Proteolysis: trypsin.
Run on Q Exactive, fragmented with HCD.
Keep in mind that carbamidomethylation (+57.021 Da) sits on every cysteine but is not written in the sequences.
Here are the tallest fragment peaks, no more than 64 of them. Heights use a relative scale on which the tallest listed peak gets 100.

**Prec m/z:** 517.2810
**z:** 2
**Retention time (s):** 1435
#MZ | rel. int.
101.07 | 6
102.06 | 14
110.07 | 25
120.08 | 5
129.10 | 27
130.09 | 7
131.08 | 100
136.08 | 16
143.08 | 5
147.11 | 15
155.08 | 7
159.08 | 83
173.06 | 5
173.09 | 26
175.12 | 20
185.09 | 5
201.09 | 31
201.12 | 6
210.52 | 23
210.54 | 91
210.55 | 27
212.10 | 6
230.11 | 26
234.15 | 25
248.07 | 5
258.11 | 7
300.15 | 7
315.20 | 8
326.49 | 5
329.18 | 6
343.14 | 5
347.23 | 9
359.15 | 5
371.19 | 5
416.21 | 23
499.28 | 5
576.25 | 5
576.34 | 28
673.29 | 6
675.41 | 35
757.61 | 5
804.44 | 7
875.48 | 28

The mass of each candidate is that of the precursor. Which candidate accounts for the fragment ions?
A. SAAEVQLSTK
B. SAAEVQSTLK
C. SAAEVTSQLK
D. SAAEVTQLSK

It's D: SAAEVTQLSK. Compare the matched b and y ions: 8 for A, 8 for B, 8 for C and 10 for D.

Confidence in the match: firm, 99%
Marked peaks: a2 at 131.08; b2 at 159.08; y6 at 675.41; int. AE at 201.09; y8 at 875.48; y5 at 576.34; y1-H2O at 129.10; b3 at 230.11; int. AE-CO at 173.09; y2 at 234.15; y1 at 147.11; Imm-E at 102.06; y3 at 347.23; y1-NH3 at 130.09; int. AEV at 300.15; y7 at 804.44; int. VT at 201.12; b3-H2O at 212.10; int. VTQ at 329.18; Imm-Q at 101.07; b4 at 359.15; int. AA at 143.08; int. AAEV at 371.19